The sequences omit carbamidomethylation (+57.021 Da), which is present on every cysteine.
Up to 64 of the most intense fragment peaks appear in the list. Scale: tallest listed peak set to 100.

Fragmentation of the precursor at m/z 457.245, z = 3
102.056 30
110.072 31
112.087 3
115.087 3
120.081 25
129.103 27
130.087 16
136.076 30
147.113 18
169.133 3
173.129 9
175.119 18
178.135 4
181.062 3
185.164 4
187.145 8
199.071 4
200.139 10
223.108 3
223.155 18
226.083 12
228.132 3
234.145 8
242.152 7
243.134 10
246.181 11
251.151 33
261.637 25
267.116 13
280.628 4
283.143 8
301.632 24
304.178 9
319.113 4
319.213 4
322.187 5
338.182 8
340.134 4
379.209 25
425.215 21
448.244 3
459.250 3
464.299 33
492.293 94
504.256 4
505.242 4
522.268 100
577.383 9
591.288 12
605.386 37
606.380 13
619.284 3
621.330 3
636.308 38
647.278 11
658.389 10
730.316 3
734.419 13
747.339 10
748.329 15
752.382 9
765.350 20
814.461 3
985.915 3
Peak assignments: 175.119 [y1 +R], 338.182 [y2 +Y], 425.215 [y3 +S], 522.268 [y4 +P], 261.637 [y4²⁺], 636.308 [y5 +N], 765.350 [y6 +E], 251.151 [b2 +HL], 322.187 [b3 +A], 379.209 [b4 +G], 492.293 [b5 +L], 605.386 [b6 +I], 734.419 [b7 +E], 504.256 [y4-H2O], 505.242 [y4-NH3], 619.284 [y5-NH3], 747.339 [y6-H2O], 748.329 [y6-NH3], 304.178 [b3-H2O], 223.155 [a2], 464.299 [a5], 577.383 [a6], 242.152 [LAG internal], 243.134 [IE internal], 102.056 [imm. E], 110.072 [imm. H], 112.087 [imm. R-NH3], 136.076 [imm. Y]
First choice: HLAGLIENPSYR (confidence 99%)
Formula: C61H96N18O18
Calculated monoisotopic mass: 1368.7150 Da
Share of listed intensity explained: 68%
Cleavages seen: 10 of 11
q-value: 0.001
Measured neutral mass: 1368.713 Da
Cleavage: one end was not made by the enzyme
Order not fixed by the main ion series: H1-L2

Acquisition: Recorded for this sample: organism: Helicobacter pylori. Proteins were proteolysed with trypsin.